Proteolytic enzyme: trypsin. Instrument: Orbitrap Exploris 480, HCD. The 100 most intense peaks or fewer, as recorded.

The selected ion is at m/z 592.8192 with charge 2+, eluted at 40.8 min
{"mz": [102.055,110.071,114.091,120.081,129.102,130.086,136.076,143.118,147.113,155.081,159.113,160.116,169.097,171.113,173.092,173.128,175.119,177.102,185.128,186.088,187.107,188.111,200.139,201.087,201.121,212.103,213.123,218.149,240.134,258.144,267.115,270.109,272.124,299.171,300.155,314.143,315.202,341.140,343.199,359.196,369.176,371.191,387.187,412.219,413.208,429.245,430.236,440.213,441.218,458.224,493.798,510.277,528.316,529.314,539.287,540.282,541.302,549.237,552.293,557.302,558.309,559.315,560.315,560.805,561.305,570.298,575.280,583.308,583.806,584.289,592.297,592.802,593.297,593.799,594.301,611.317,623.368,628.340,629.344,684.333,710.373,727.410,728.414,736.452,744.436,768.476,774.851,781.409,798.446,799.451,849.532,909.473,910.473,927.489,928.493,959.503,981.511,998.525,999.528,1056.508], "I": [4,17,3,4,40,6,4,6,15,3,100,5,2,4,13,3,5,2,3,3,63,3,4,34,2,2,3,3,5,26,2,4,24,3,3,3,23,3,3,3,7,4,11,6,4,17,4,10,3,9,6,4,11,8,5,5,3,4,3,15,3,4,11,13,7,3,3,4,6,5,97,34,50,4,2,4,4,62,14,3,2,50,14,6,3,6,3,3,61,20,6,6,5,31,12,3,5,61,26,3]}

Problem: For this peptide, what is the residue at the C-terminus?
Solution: Lysine (K).

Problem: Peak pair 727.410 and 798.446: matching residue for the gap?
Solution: The difference is 71.036, which corresponds to alanine (A), residue mass 71.037.

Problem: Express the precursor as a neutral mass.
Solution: Multiplying (m/z − 1.00728) by 2 gives a neutral mass of 1183.624 Da.

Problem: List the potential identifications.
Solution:
* SVAEAVAQNPAK, probability 99%

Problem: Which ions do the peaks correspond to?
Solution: y1 = 147.11, y2 = 218.15, y3 = 315.20, y4 = 429.25, y7 = 727.41, y8 = 798.45, y9 = 927.49, y10 = 998.53, b2 = 187.11, b3 = 258.14, b4 = 387.19, b5 = 458.22, y1-H2O = 129.10, y1-NH3 = 130.09, y2-H2O = 200.14, y2-NH3 = 201.12, y4-NH3 = 412.22, y5-NH3 = 540.28, y6-NH3 = 611.32, y9-H2O = 909.47, b2-H2O = 169.10, b3-H2O = 240.13, b4-H2O = 369.18, b5-H2O = 440.21, b6-H2O = 539.29, a2 = 159.11, p-H2O^2+ = 583.81, int(VA-CO) = 143.12, int(VA) = 171.11, int(AE-CO) = 173.09, int(AE) = 201.09, int(NP) = 212.10, int(AEA) = 272.12, int(VAQ) = 299.17, int(VAE) = 300.16, int(AQN) = 314.14, int(VAEA) = 371.19, Imm-E = 102.06, a2 M+1 = 160.12, b2 M+1 = 188.11, b5-H2O M+1 = 441.22, y7 M+1 = 728.41, y8 M+1 = 799.45, y9-H2O M+1 = 910.47, y9 M+1 = 928.49, y10 M+1 = 999.53

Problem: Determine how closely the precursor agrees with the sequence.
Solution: A theoretical m/z of 592.8171 puts the error at +3.5 ppm.

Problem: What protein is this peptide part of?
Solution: Chromosomal replication initiator protein DnaA (dnaA, A0A415MX03, Bacteroides intestinalis), residues 144 to 155.